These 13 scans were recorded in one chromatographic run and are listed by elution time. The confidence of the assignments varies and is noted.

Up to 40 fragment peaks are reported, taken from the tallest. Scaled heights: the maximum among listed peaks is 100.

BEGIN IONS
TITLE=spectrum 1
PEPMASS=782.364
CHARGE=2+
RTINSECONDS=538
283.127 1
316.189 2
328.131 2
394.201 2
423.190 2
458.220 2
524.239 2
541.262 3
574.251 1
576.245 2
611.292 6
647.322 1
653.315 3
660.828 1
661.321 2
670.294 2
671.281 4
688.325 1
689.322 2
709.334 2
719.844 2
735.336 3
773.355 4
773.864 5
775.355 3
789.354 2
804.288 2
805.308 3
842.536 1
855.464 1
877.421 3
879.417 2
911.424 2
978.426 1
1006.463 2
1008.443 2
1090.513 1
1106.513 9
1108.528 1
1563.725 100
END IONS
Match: ENTLTETQNDDRK (probable)
Elemental formula: C61H102N20O28
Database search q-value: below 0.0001
Source protein: Uncharacterized protein (SAMN05444388_10780, A0A1M5QMV8)
Position in protein: 28-40
Fragment ions: 316.189 int(TLT); 458.220 b(4)+; 541.262 b(5)-H2O+; 647.322 y(5)+; 660.828 y(11)++; 670.294 b(6)-H2O+; 671.281 b(6)-NH3+; 688.325 b(6)+; 709.334 y(12)-NH3++; 773.355 prec-H2O++; 773.864 prec-NH3++; 775.355 y(6)+; 789.354 b(7)+; 1106.513 y(9)+; 1563.725 prec+

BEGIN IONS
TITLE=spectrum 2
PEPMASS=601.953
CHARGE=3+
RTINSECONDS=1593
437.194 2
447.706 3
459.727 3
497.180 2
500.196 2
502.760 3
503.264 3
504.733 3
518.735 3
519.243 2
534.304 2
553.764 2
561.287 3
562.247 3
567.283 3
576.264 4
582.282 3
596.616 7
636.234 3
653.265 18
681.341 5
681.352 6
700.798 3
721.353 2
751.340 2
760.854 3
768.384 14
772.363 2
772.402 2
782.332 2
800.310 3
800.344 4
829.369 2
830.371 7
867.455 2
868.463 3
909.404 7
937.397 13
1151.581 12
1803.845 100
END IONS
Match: ERHDDFHVSGYGVSAK (probable)
Elemental formula: C78H114N24O26
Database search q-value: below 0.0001
Fragment ions: 502.760 y(10)++; 503.264 y(10)++ isotope; 518.735 b(8)++; 562.247 b(9)++; 567.283 y(11)-H2O++; 636.234 b(5)-NH3+; 653.265 b(5)+; 681.352 y(7)+; 700.798 b(12)++; 751.340 y(14)-NH3++; 768.384 y(8)+; 782.332 b(6)-H2O+; 800.344 b(6)+; 829.369 b(15)++; 867.455 y(9)+; 937.397 b(7)+; 1151.581 y(11)+; 1803.845 prec+

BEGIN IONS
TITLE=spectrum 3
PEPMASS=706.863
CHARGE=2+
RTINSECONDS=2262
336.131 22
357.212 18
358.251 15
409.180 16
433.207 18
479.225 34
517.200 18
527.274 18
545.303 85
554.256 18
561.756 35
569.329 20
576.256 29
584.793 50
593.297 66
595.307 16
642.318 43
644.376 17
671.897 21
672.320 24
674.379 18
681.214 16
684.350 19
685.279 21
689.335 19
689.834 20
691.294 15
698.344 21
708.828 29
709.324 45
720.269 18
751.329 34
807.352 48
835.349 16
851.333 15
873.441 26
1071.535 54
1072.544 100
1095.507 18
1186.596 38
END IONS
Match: LNNPTNDVLEQR (probable)
Elemental formula: C58H97N19O22
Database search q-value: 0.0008
Fragment ions: 527.274 y(9)-H2O++; 545.303 y(4)+; 593.297 y(10)++; 644.376 y(5)+; 698.344 prec-NH3++; 751.329 b(7)-H2O+; 873.441 y(7)+; 1071.535 y(9)+

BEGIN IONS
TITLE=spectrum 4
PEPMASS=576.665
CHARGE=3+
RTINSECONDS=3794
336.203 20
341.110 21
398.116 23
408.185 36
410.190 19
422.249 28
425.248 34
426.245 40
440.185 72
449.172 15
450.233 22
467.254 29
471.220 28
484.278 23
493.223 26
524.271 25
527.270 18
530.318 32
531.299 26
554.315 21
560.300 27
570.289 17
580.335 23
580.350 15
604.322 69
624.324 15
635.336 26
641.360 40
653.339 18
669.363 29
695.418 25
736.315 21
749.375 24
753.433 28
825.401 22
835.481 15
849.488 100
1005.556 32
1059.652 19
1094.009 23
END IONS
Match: VVDNAGLPLPGVNVHVK (uncertain)
Fragment ions: 336.203 int(VHV); 425.248 y(8)++; 530.318 y(10)++; 604.322 int(PGVNVH); 641.360 a(7)+; 669.363 b(7)+; 695.418 y(6)+; 749.375 b(8)-NH3+; 849.488 y(8)+

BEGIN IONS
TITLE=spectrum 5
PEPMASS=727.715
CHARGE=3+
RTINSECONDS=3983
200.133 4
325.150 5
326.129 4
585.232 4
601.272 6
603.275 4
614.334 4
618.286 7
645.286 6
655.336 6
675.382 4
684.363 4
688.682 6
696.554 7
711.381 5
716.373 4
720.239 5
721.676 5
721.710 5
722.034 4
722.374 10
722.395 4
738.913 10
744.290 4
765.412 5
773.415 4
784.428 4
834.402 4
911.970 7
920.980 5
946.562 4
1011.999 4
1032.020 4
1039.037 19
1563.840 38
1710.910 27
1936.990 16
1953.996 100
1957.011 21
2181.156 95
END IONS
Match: NLDQFSMNTALSKDILKDK (probable)
Elemental formula: C94H157N25O32S
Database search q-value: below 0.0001
Source protein: Outer membrane receptor for ferrienterochelin and colicins (SAMN05444388_102341, A0A1M5J1B1)
Position in protein: 725-743
Fragment ions: 325.150 b(3)-H2O+; 326.129 b(3)-NH3+; 601.272 b(5)-NH3+; 618.286 b(5)+; 721.710 prec-H2O+++; 722.034 prec-NH3+++; 722.374 prec-NH3+++ isotope; 738.913 y(13)++; 773.415 y(14)-H2O++; 946.562 y(8)+; 1563.840 y(14)+; 1710.910 y(15)+; 1936.990 y(17)-NH3+; 1953.996 y(17)+

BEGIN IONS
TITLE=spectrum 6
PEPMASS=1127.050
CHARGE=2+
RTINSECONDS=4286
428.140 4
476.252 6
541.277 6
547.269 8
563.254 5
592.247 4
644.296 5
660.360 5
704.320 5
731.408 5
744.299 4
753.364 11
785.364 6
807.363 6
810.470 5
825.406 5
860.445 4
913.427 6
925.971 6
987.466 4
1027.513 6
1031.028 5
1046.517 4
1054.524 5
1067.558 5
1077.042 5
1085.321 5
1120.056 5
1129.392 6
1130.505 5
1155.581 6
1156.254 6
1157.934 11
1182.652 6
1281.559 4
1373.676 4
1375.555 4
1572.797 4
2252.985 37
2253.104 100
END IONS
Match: IQYYNAAGDIVAENALVDADK (uncertain)
Fragment ions: 547.269 y(5)+; 660.360 y(6)+; 731.408 y(7)+; 753.364 b(6)+; 807.363 b(7)-NH3+; 1027.513 y(10)-H2O+; 2253.104 prec+

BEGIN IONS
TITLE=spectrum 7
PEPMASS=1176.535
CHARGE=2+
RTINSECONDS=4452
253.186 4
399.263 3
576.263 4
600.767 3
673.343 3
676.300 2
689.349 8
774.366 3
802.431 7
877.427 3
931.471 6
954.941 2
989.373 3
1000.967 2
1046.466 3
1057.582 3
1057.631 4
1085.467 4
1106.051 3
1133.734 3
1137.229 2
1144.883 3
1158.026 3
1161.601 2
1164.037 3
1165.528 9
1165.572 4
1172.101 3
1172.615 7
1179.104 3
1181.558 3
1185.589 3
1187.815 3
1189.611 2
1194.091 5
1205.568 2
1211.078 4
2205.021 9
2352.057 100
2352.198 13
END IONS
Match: ALELDFIEGNDEEEETKELE (probable)
Elemental formula: C100H154N22O43
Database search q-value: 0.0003
Source protein: Caldesmon (Fjoh_4622, A5FB05)
Position in protein: 408-427
Fragment ions: 689.349 b(6)+; 802.431 b(7)+; 877.427 y(7)+; 931.471 b(8)+; 1046.466 b(18)++; 2205.021 b(19)+; 2352.057 prec+

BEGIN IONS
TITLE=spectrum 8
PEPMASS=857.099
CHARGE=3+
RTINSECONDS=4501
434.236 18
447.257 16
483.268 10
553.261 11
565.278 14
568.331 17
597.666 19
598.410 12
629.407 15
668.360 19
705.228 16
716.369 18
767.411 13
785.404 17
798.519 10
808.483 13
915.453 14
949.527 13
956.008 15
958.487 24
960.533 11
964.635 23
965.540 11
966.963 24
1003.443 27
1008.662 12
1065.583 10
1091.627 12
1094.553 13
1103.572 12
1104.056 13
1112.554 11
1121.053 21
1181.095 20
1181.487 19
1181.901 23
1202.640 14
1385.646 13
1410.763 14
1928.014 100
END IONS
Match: QSIPGANVVVLGSTSGVSTDFDGSFK (uncertain)
Fragment ions: 553.261 y(5)+; 767.411 b(8)+; 785.404 y(24)+++; 965.540 b(10)+; 1003.443 y(9)+; 1112.554 y(23)-NH3++; 1121.053 y(23)++; 1410.763 b(15)+

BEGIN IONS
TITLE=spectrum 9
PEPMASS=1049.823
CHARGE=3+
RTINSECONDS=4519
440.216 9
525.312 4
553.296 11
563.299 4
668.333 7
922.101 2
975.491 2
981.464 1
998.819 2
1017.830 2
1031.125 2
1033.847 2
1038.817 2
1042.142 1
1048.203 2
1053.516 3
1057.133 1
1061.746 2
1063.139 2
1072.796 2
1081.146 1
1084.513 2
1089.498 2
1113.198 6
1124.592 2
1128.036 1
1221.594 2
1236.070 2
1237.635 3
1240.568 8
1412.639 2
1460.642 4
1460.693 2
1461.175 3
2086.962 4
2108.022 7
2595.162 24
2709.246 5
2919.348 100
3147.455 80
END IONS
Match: DLPNIDPESMYTSGNGQGFEYGSLPFRR (uncertain)
Fragment ions: 440.216 b(4)+; 553.296 b(5)+; 668.333 b(6)+; 981.464 b(9)+; 1124.592 y(9)+; 1240.568 y(22)++; 2595.162 y(23)+; 2919.348 y(26)+; 3147.455 prec+

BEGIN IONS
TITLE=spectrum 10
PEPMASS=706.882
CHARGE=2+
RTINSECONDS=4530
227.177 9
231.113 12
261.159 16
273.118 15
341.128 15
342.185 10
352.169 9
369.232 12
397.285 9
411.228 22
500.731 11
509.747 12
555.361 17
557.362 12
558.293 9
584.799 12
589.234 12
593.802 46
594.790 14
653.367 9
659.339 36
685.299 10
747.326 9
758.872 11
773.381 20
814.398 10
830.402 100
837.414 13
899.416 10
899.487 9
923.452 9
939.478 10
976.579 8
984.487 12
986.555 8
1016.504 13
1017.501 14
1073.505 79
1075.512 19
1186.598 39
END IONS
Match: LLLGWGNTFTYK (secure)
Elemental formula: C69H101N15O17
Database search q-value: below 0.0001
Source protein: SusC-like TonB-dependent receptor (Fjoh_3127, A5FF77)
Position in protein: 857-868
Fragment ions: 227.177 b(2)+; 273.118 int(GNT); 397.285 b(4)+; 411.228 y(3)+; 558.293 y(4)+; 584.799 y(10)-H2O++; 593.802 y(10)++; 659.339 y(5)+; 773.381 y(6)+; 830.402 y(7)+; 1016.504 y(8)+; 1017.501 y(8)+ isotope; 1073.505 y(9)+; 1186.598 y(10)+

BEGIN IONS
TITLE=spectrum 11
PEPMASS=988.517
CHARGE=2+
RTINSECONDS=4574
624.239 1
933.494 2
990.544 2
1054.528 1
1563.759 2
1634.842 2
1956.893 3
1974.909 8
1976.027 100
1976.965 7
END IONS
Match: KTIAPFTYGILGGFDYGR (uncertain)
Fragment ions: 1054.528 y(10)+; 1976.027 prec+

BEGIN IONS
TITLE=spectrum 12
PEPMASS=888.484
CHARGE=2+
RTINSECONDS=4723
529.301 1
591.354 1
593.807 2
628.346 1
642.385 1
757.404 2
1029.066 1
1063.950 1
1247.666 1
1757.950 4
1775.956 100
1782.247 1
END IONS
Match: KGETLIDTVNNILSMK (probable)
Elemental formula: C76H134N20O26S
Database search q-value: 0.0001
Source protein: Aspartate carbamoyltransferase catalytic subunit (pyrB, A5FB79)
Position in protein: 87-102
Fragment ions: 529.301 b(5)+; 591.354 y(5)+; 642.385 b(6)+; 757.404 b(7)+; 1247.666 y(11)+; 1775.956 prec+

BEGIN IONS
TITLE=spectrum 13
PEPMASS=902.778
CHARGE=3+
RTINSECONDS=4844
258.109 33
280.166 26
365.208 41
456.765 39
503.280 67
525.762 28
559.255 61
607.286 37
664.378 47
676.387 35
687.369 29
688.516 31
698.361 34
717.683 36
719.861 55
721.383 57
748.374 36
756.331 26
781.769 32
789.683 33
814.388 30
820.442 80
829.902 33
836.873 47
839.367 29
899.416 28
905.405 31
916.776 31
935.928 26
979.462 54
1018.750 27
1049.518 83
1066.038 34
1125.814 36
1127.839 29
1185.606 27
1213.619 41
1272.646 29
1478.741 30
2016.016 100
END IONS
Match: EQYGVNPLFYGPQYTEVFAGLDAK (probable)
Elemental formula: C127H180N28O38
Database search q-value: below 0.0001
Fragment ions: 258.109 b(2)+; 503.280 y(5)+; 559.255 b(5)-H2O+; 719.861 y(13)++; 721.383 y(7)+; 748.374 y(14)++; 820.442 y(8)+; 829.902 y(15)++; 1213.619 y(11)+; 2016.016 y(18)+

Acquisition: In terms of species, the sample is from Flavobacterium johnsoniae. Sample details: medium: CYE medium. The protein sample was treated with trypsin for digestion. The data come from timsTOF Pro.